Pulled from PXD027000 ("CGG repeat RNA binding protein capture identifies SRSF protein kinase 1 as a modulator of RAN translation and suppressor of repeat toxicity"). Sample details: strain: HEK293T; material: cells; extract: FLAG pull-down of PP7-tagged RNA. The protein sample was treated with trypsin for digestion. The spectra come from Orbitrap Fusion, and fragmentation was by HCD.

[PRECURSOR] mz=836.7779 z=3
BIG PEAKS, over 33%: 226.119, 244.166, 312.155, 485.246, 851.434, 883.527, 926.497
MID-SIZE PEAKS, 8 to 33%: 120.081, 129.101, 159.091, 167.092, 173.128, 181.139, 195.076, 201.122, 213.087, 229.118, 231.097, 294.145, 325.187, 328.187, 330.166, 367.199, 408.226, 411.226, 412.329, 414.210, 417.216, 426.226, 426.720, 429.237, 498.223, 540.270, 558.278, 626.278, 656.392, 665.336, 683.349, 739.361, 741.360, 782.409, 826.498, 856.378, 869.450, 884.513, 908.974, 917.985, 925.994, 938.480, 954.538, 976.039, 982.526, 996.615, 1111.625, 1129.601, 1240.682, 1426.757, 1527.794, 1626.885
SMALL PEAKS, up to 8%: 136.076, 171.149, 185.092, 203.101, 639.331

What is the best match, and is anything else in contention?
ETVVEVPQVTWEDIGGLEDVK[Label:2H(4)]R[Label:13C(6)] (prob. 99%)

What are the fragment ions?
181.139 [y(1)], 412.329 [y(3)], 656.392 [y(5)], 826.498 [y(7)], 883.527 [y(8)], 996.615 [y(9)], 1111.625 [y(10)], 1240.682 [y(11)], 1426.757 [y(12)], 1527.794 [y(13)], 1626.885 [y(14)], 926.497 [y(16)²⁺], 976.039 [y(17)²⁺], 231.097 [b(2)], 330.166 [b(3)], 429.237 [b(4)], 558.278 [b(5)], 869.450 [y(15)-NH3²⁺], 917.985 [y(16)-NH3²⁺], 213.087 [b(2)-H2O], 312.155 [b(3)-H2O], 411.226 [b(4)-H2O], 540.270 [b(5)-H2O], 639.331 [b(6)-H2O], 203.101 [a(2)], 173.128 [int(TV-CO)], 201.122 [int(TV)], 226.119 [int(PQ)], 229.118 [int(VE)], 325.187 [int(VPQ)], 328.187 [int(VVE)], 741.360 [int(PQVTWE)], 159.091 [imm W]

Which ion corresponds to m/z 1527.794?
The ion at m/z 1527.794 is y(13), corresponding to the last 13 residues (TWEDIGGLEDVKR), charge 1+.

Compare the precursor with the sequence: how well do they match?
We calculate m/z 836.7790, so the error is -1.4 ppm.

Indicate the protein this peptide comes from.
Transitional endoplasmic reticulum ATPase (VCP, P55072), residues 466 to 487.

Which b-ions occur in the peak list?
b2, b3, b4 and b5.